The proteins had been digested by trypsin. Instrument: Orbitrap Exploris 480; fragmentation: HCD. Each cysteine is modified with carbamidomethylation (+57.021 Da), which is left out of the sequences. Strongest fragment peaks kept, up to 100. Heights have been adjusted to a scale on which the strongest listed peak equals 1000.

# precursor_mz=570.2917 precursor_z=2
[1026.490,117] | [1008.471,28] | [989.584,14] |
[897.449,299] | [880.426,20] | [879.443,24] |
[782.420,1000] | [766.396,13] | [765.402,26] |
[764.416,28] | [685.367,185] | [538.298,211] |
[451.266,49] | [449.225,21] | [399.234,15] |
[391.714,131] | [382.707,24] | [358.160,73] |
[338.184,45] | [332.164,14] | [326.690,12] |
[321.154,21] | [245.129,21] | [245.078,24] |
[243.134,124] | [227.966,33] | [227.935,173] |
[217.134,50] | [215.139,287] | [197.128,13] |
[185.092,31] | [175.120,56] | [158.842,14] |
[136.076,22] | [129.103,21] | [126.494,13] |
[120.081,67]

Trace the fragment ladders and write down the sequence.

The precursor appears at m/z 570.2917 with charge 2+; its neutral mass is 1138.569 Da.

Reading from the C-terminal end, the y series starts at water plus a proton (19.018):
y1 175.120: +156.102 = R
y2 338.184: +163.064 = Y
y3 451.266: +113.082 = L/I
y4 538.298: +87.032 = S
y5 685.367: +147.069 = F
y6 782.420: +97.053 = P
y7 897.449: +115.029 = D
y8 1026.490: +129.041 = possibly E
From: last y ion; to: whole peptide (MH+); difference: 113.09 = L/I

From a start of one proton (1.007), the b ions read from the N-terminal end:
b2 243.134: +242.127 = a gap that could be E + L/I, or K + N
b3 358.160: +115.026 = D

So far the sequence reads L<129.041>DPFSLYR, with masses in place of the unread parts. I and L are not distinguished.

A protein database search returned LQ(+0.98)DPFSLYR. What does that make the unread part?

129.041 Da is Q(+0.98), whose residues add up to 129.043.
The whole peptide comes to 1138.566 Da, against 1138.569 measured.

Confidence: very strong, 99%
Explained peaks: 175.120 (y1), 338.184 (y2), 451.266 (y3), 538.298 (y4), 685.367 (y5), 782.420 (y6), 391.714 (y6^2), 897.449 (y7), 449.225 (y7^2), 1026.490 (y8), 243.134 (b2), 358.160 (b3), 321.154 (y2-NH3), 764.416 (y6-H2O), 382.707 (y6-H2O^2), 879.443 (y7-H2O), 880.426 (y7-NH3), 1008.471 (y8-H2O), 215.139 (a2), 217.134 (internal PF-CO), 245.078 (internal Q(+0.98)D), 245.129 (internal PF), 332.164 (internal PFS), 120.081 (immonium F), 136.076 (immonium Y)